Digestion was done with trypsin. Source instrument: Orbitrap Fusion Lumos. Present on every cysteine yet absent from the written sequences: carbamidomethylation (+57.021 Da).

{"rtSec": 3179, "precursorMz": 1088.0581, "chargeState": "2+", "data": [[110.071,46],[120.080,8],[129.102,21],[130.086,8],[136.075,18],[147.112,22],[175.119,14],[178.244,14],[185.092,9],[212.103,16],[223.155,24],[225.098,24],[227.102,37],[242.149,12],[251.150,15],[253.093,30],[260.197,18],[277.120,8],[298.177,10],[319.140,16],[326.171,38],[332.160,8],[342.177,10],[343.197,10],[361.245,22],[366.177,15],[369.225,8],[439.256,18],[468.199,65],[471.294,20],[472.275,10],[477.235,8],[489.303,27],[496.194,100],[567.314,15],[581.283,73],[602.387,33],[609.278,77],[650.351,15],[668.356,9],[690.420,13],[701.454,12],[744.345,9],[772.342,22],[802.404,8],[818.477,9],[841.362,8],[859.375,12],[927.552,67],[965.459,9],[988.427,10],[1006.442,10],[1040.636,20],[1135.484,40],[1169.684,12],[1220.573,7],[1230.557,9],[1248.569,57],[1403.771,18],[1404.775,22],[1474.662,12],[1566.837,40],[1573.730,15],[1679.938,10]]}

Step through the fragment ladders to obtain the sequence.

Precursor m/z = 1088.0581, charge = 2+, neutral mass = 2174.102 Da.

y series, read from the C-terminus, starting from water plus a proton (19.018):
y1 147.112: +128.094 = K
y2 260.197: +113.085 = L/I
y3 361.245: +101.048 = T
y4 489.303: +128.058 = Q
y5 602.387: +113.084 = L/I
y6 701.454: +99.067 = V
y8 927.552: +226.098 = a gap consistent with E + P
y9 1040.636: +113.084 = L/I
y10 1169.684: +129.048 = E
y12 1403.771: +234.087 = a gap consistent with A + Y, or F + S, or M(+15.99) + S
y13 1566.837: +163.066 = Y
y14 1679.938: +113.101 = L/I
Delta (MH+ - last y): 495.17 = residues not identified by this step

Starting from a proton (1.007), the b series reads from the N-terminus:
b 496.194: +495.187 = residues not identified by this step
b 609.278: +113.084 = L/I
b 772.342: +163.064 = Y
b 859.375: +87.033 = S
b 1006.442: +147.067 = F
b 1135.484: +129.042 = E
b 1248.569: +113.085 = L/I
b 1474.662: +226.093 = a gap consistent with E + P
b 1573.730: +99.068 = V

That gives [gap 495.187]LYSFEL[gap 226.093]VLQTLK; these steps do not settle the rest. L is written for L/I.

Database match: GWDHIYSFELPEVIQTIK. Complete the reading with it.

- GWDH: calculated 495.187, observed 495.187
- PE: calculated 226.095, observed 226.093
Whole peptide: calculated 2174.105 Da, measured 2174.102.

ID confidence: high, 99%
Assigned peaks: H immonium (110.071) | F immonium (120.080) | y1-H2O (129.102) | y1-NH3 (130.086) | Y immonium (136.075) | y1 (147.112) | internal-HI-CO (223.155) | internal-DH-CO (225.098) | internal-PE (227.102) | internal-IQ (242.149) | internal-HI (251.150) | internal-DH (253.093) | y2 (260.197) | internal-FE (277.120) | internal-PEV (326.171) | internal-IQT (343.197) | y3 (361.245) | internal-DHI (366.177) | internal-LPEV (439.256) | a4 (468.199) | y4-H2O (471.294) | y4-NH3 (472.275) | internal-SFEL (477.235) | y4 (489.303) | b4 (496.194) | internal-PEVIQ (567.314) | a5 (581.283) | y5 (602.387) | b5 (609.278) | y6 (701.454) | a6 (744.345) | b6 (772.342) | b7-H2O (841.362) | b7 (859.375) | y8 (927.552) | b8-H2O (988.427) | b8 (1006.442) | y9 (1040.636) | b9 (1135.484) | y10 (1169.684) | a10 (1220.573) | b10-H2O (1230.557) | b10 (1248.569) | y12 (1403.771) | y12 isotope (1404.775) | b12 (1474.662) | y13 (1566.837) | b13 (1573.730) | y14 (1679.938)